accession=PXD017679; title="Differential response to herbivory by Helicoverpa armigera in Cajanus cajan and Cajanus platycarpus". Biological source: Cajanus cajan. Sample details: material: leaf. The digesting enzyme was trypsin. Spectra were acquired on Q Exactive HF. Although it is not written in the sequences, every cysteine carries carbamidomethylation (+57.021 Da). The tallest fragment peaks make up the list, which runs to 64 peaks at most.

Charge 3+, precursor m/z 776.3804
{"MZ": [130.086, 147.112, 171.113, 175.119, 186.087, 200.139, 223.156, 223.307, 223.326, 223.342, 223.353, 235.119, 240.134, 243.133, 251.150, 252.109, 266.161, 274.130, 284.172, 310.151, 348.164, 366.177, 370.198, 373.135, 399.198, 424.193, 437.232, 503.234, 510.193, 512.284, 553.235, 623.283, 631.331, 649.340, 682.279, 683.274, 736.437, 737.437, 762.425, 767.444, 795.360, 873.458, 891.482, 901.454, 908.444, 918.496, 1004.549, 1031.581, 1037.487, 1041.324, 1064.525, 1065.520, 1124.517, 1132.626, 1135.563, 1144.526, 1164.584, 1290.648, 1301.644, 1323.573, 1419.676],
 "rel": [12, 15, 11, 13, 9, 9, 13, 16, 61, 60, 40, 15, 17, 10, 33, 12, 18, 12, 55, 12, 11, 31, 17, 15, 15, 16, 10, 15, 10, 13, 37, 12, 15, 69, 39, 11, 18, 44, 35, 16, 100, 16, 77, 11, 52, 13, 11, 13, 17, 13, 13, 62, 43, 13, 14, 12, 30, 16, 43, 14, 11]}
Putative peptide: ATHNEELIEGDNIEIHLDHK (0.99)
Elemental formula: C99H155N29O36
Explained intensity: 50%
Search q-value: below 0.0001
Protein's organism: Cajanus cajan
Identified fragments:
mz,ion
130.086,y1-NH3
147.112,y1
223.156,IH-CO internal
243.133,EL internal
251.150,IH internal
252.109,HN internal
266.161,y2-H2O
284.172,y2
310.151,b3
366.177,HLD internal
373.135,NEE internal
399.198,y3
424.193,b4
437.232,y7-H2O++
503.234,HLDH internal
510.193,HNEE internal
512.284,y4
553.235,b5
631.331,y5-H2O
649.340,y5
682.279,b6
762.425,y6
795.360,b7
873.458,y7-H2O
908.444,b8
1004.549,y8
1037.487,b9
1290.648,y11
1323.573,b12
1419.676,y12